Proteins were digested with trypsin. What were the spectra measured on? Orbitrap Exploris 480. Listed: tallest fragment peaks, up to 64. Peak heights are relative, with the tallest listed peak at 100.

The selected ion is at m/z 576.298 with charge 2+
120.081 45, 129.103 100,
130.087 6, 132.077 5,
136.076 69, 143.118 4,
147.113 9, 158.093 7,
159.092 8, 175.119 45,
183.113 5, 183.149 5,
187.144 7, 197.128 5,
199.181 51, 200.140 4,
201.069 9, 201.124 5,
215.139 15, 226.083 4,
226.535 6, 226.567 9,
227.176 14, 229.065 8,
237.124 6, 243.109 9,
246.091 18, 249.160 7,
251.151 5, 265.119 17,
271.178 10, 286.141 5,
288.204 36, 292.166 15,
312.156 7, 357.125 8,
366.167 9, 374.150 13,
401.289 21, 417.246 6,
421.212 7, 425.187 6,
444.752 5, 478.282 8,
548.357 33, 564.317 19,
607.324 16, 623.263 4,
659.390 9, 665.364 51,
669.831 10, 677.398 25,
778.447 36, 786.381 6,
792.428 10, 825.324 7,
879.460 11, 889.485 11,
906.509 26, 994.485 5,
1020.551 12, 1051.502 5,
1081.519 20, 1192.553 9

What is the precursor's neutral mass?
The value is 1150.581 Da, the product of (m/z − 1.00728) and 2.

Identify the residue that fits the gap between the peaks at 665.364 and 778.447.
With a residue mass of 113.084, leucine or isoleucine (L/I) matches the gap of 113.083.

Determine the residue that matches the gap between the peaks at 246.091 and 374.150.
A residue mass of 128.059, that of glutamine (Q), matches the observed gap of 128.059.

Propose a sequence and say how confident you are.
- MNQLTFELR, very strong, 99%

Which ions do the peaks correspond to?
120.081 F immonium | 158.093 y1-NH3 | 175.119 y1 | 229.065 b2-NH3 | 246.091 b2 | 271.178 y2-NH3 | 288.204 y2 | 357.125 b3-NH3 | 374.150 b3 | 417.246 y3 | 444.752 y7-H2O^2 | 564.317 y4 | 665.364 y5 | 778.447 y6 | 889.485 y7-NH3 | 906.509 y7 | 1020.551 y8

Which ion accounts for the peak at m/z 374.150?
The ion at m/z 374.150 is b3, corresponding to the first 3 residues (MNQ), charge 1+.